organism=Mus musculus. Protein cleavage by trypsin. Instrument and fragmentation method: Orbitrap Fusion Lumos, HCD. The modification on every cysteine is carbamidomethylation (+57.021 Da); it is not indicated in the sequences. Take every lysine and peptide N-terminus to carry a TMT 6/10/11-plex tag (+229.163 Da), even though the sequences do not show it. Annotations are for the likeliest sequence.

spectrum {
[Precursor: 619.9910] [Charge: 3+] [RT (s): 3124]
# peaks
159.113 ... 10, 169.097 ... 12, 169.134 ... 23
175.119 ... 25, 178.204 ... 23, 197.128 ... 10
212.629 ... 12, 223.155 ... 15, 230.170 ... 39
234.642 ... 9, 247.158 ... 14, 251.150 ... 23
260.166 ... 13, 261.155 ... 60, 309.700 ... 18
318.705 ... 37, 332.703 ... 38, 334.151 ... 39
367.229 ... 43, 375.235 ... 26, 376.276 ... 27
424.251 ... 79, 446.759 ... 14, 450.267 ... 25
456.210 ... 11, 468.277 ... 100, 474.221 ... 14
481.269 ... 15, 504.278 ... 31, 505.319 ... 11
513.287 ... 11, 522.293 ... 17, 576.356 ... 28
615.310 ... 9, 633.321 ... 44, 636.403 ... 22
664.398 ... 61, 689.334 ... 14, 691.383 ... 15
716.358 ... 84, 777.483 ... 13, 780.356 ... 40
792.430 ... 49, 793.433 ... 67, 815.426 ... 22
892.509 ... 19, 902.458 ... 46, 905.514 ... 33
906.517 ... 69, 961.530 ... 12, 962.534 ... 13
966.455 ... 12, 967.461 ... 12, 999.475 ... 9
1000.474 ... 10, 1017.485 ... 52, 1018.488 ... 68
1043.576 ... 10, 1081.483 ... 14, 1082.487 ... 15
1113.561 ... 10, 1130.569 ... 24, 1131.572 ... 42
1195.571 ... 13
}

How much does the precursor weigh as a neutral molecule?
The expression (m/z − 1.00728) × 3 evaluates to 1856.951 Da.

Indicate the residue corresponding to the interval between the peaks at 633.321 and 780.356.
The difference is 147.035, which corresponds to methionine (M) with oxidation, residue mass 147.035.

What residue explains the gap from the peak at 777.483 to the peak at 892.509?
The gap amounts to 115.026; the matching residue is aspartate (D) at residue mass 115.027.

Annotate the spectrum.
ion	m/z
y1	175.12
y3	375.24
y4	504.28
y5	633.32
y6	780.36
y8	966.46
y9	1081.48
b1	367.23
b2	468.28
b2^2	234.64
b4	664.40
b4^2	332.70
b5	777.48
b6	892.51
b6^2	446.76
y5-H2O	615.31
y6-CH4SO	716.36
y7-CH4SO	815.43
y8-CH4SO	902.46
y9-CH4SO	1017.49
y10-CH4SO	1130.57
b2-H2O	450.27
b7-H2O	961.53
b7-H2O^2	481.27
a4	636.40
whole tag	230.17
b7-H2O iso1	962.53
y8 iso1	967.46
y9 iso1	1082.49

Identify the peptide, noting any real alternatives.
HTPVLDSVM[Oxidation]EESLR
Match confidence: 99%

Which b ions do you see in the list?
b1, b2, b4, b5 and b6.

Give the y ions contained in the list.
y1, y3, y4, y5, y6, y8 and y9.